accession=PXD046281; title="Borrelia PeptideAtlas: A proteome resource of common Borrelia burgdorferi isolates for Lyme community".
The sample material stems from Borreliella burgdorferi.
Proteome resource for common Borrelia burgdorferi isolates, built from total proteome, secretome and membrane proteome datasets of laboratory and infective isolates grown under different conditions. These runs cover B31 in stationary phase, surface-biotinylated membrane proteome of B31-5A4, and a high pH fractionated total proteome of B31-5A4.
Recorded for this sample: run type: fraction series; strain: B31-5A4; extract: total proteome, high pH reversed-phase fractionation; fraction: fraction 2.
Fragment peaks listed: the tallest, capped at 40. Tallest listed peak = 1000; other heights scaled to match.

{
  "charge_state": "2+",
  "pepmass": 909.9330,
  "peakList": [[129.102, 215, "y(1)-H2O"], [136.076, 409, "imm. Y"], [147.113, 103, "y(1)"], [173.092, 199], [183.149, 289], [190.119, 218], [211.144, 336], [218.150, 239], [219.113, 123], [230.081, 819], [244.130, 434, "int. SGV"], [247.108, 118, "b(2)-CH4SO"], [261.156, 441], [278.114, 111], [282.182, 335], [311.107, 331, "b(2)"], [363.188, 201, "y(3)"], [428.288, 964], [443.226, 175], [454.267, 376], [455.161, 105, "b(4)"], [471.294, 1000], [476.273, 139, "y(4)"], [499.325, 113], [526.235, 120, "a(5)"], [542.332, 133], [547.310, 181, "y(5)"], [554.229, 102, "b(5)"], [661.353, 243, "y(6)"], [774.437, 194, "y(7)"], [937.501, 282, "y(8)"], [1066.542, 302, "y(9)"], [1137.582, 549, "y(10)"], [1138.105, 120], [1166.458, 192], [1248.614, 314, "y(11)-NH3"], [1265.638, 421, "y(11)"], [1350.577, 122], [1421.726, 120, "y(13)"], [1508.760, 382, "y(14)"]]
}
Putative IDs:
1. YM[Oxidation]SGVQAEYLNALSEK (99%)
Chemical formula: C79H123N19O28S | Error: +0.5 ppm | Bonds covered: 13 of 15 | Precursor neutral mass: 1817.851 Da